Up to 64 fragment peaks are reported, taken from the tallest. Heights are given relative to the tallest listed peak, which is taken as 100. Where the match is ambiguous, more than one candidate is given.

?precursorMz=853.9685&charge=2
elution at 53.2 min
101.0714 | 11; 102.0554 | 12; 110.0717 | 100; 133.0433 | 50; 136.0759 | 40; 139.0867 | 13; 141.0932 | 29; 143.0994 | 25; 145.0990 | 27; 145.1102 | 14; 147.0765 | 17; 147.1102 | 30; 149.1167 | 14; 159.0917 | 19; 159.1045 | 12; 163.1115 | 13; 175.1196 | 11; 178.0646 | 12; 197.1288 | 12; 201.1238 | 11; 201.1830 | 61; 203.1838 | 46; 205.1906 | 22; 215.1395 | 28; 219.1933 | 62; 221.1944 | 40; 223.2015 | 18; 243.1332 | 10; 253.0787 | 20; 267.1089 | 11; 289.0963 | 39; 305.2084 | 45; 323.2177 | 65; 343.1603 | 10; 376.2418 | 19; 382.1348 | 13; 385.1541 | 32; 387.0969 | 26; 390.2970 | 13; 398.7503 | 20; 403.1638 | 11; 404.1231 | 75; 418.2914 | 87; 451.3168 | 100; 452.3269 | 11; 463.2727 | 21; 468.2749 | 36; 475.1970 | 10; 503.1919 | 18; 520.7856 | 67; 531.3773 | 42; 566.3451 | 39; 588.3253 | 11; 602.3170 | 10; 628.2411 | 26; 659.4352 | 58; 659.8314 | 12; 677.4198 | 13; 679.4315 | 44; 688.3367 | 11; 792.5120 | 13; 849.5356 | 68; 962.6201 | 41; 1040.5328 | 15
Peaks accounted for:
101.0714 → imm(Q)
102.0554 → a1
133.0433 → imm(C(cam))
215.1395 → a2
243.1332 → b2
343.1603 → int. QDV
385.1541 → b3-H2O
403.1638 → b3
404.1231 → int. C(+57.02)QD
451.3168 → y1
503.1919 → int. C(+57.02)QDV
566.3451 → y2
628.2411 → b5-H2O
679.4315 → y3
792.5120 → y4
849.5356 → y5
962.6201 → y6
ID: EIC(+57.02)QDVLGLLDK(+304.21)
Est. probability: 99%
Modified residues: carbamidomethylation on C3 and an iTRAQ 8-plex tag on K12; Formula: C67[13C]7H127N18[15N]O24S; Precursor mass error: -0.2 ppm; Bond coverage: 8 of 11

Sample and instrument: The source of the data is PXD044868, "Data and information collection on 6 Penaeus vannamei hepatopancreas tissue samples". The sample was sourced from Penaeus vannamei. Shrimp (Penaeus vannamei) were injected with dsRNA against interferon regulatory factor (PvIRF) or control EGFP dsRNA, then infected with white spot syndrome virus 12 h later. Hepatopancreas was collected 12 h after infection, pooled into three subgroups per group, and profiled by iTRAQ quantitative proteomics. Conditions of this sample: material: hepatopancreas; treatment: white spot syndrome virus infection; time: 12 h post infection. Protein digestion was performed with trypsin. The experiment used Q Exactive HF as its mass spectrometer.